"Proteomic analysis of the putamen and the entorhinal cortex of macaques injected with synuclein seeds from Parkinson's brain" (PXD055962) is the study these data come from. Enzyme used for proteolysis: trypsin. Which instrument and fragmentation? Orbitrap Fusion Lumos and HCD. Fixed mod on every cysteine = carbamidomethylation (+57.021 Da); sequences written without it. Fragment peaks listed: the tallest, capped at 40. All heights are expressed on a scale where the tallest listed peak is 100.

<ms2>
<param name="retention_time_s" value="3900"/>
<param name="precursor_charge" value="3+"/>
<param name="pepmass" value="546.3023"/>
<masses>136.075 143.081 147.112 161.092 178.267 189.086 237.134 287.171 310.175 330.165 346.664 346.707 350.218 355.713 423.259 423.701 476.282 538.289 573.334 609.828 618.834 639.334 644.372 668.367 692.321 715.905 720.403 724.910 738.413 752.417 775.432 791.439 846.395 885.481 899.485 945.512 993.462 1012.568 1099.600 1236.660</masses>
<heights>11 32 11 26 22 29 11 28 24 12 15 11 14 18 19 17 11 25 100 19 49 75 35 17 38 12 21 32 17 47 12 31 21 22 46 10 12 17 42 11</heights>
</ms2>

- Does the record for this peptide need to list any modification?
  No, none.

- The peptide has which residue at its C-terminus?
  Lysine, i.e. K.

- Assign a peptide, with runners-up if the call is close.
  1) STLVHSLFLTDLYK | 0.99

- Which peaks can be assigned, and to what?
  136.075 imm(Y), 147.112 y_1, 161.092 a_2, 189.086 b_2, 237.134 VH internal, 310.175 y_2, 330.165 LTD internal, 350.218 LVH internal, 423.259 y_3, 609.828 y_10-H2O²⁺, 618.834 y_10²⁺, 639.334 y_5, 668.367 y_11²⁺, 715.905 y_12-H2O²⁺, 720.403 b_7-H2O, 724.910 y_12²⁺, 738.413 b_7, 752.417 y_6, 775.432 y_13²⁺, 885.481 b_8, 899.485 y_7, 1012.568 y_8, 1236.660 y_10